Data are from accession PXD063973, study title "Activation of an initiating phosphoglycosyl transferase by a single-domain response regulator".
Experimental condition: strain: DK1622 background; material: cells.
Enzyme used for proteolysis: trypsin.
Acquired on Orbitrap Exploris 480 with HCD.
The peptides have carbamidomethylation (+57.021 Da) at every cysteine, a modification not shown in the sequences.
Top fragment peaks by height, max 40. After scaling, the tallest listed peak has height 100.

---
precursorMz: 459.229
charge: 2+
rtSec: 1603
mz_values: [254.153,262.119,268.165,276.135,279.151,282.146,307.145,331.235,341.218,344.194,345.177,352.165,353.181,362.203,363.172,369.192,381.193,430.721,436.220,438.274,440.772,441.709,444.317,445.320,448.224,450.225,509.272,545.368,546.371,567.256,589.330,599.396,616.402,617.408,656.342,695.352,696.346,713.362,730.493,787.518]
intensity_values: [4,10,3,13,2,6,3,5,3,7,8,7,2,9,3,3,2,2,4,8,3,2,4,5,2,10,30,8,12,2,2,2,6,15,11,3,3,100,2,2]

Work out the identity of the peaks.
362.203: y3 +QSK
509.272: y4 +F
656.342: y5 +F
713.362: y6 +G
430.721: y7 2+ +F
262.119: b3 +GFG
344.194: y3-H2O
345.177: y3-NH3
695.352: y6-H2O
450.225: parent-H2O 2+
276.135: internal FQ
352.165: internal FGF

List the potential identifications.
1) GFGFFQSK (near certain)

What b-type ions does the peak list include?
b3.

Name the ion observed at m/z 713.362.
Ion y6 is the peak at m/z 713.362: the last 6 residues (GFFQSK), charge 1+.

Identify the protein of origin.
Fumarylacetoacetate hydrolase (MXAN_6349, Q1CYQ0), residues 184 to 191.